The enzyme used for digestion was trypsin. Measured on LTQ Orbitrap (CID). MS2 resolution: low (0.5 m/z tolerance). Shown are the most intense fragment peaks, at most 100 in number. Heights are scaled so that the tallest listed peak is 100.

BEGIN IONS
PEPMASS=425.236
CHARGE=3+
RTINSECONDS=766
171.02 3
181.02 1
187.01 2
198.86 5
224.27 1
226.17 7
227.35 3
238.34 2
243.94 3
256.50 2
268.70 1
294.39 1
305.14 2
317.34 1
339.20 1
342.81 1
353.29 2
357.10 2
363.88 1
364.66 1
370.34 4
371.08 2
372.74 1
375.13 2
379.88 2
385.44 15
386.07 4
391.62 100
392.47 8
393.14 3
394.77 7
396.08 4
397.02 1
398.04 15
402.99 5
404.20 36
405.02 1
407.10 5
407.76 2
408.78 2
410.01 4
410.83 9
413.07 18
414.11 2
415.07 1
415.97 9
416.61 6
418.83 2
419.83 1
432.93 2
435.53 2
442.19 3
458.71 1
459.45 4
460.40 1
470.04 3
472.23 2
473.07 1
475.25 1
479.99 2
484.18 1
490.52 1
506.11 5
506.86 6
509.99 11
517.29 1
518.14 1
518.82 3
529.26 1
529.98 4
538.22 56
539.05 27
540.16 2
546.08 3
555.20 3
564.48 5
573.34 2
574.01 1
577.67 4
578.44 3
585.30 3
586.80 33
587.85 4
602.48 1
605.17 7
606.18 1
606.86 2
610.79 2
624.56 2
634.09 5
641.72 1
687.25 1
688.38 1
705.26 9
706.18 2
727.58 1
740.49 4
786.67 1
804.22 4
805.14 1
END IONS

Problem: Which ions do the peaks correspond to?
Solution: 634.09 (y5), 705.26 (y6 +A), 804.22 (y7 +V), 509.99 (y9²⁺ +TI), 538.22 (y10²⁺ +G), 586.80 (y11²⁺ +P), 391.62 (y11³⁺), 198.86 (b2 +TP), 470.04 (b5 +GTI), 171.02 (a2), 706.18 (y6 M+1), 805.14 (y7 M+1)

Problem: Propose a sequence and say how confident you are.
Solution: {"TPGTIVASRPM(ox)K": "secure"}

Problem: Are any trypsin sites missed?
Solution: None were missed.